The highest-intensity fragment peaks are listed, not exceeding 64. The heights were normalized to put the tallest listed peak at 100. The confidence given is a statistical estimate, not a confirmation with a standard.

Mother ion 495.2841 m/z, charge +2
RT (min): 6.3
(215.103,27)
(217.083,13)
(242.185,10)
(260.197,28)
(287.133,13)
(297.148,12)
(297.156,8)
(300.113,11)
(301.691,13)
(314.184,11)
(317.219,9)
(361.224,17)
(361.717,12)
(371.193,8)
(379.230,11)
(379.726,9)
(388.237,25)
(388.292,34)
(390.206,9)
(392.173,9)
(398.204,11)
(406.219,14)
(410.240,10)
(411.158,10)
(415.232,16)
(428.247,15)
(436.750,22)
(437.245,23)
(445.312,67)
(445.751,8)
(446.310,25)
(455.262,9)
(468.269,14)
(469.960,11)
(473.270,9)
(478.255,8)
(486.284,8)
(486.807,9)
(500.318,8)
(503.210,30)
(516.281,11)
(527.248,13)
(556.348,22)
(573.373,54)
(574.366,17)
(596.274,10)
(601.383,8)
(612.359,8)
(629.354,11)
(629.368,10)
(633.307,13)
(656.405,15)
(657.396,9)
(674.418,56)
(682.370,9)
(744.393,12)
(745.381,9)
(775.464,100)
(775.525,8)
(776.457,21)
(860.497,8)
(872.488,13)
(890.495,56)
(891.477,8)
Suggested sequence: VDTTQGKIK (confidence 0.99)
Formula: C42H76N12O15; Monoisotopic mass: 988.5553 Da; Precursor error: -1.7 ppm; Bonds covered: 7 of 8; Measured neutral mass: 988.554 Da
Ion assignments:
(215.103,27) = b(2)
(217.083,13) = int. DT
(242.185,10) = y(2)-H2O
(260.197,28) = y(2)
(287.133,13) = int. TQG
(297.148,12) = unassigned
(297.156,8) = unassigned
(300.113,11) = unassigned
(301.691,13) = unassigned
(314.184,11) = int. QGK
(317.219,9) = unassigned
(361.224,17) = unassigned
(361.717,12) = unassigned
(371.193,8) = unassigned
(379.230,11) = y(7)-H2O²⁺
(379.726,9) = y(7)-NH3²⁺
(388.237,25) = y(7)²⁺
(388.292,34) = y(3)
(390.206,9) = unassigned
(392.173,9) = unassigned
(398.204,11) = unassigned
(406.219,14) = unassigned
(410.240,10) = unassigned
(411.158,10) = unassigned
(415.232,16) = int. TQGK
(428.247,15) = unassigned
(436.750,22) = y(8)-H2O²⁺
(437.245,23) = unassigned
(445.312,67) = y(4)
(445.751,8) = y(8)²⁺
(446.310,25) = unassigned
(455.262,9) = unassigned
(468.269,14) = unassigned
(469.960,11) = unassigned
(473.270,9) = unassigned
(478.255,8) = unassigned
(486.284,8) = prec-H2O²⁺
(486.807,9) = unassigned
(500.318,8) = unassigned
(503.210,30) = unassigned
(516.281,11) = unassigned
(527.248,13) = b(5)-H2O
(556.348,22) = y(5)-NH3
(573.373,54) = y(5)
(574.366,17) = unassigned
(596.274,10) = unassigned
(601.383,8) = unassigned
(612.359,8) = unassigned
(629.354,11) = unassigned
(629.368,10) = unassigned
(633.307,13) = unassigned
(656.405,15) = y(6)-H2O
(657.396,9) = y(6)-NH3
(674.418,56) = y(6)
(682.370,9) = unassigned
(744.393,12) = unassigned
(745.381,9) = unassigned
(775.464,100) = y(7)
(775.525,8) = unassigned
(776.457,21) = unassigned
(860.497,8) = unassigned
(872.488,13) = y(8)-H2O
(890.495,56) = y(8)
(891.477,8) = unassigned

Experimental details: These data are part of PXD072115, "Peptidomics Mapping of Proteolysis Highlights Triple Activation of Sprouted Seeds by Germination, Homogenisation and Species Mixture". Spectra from timsTOF Pro.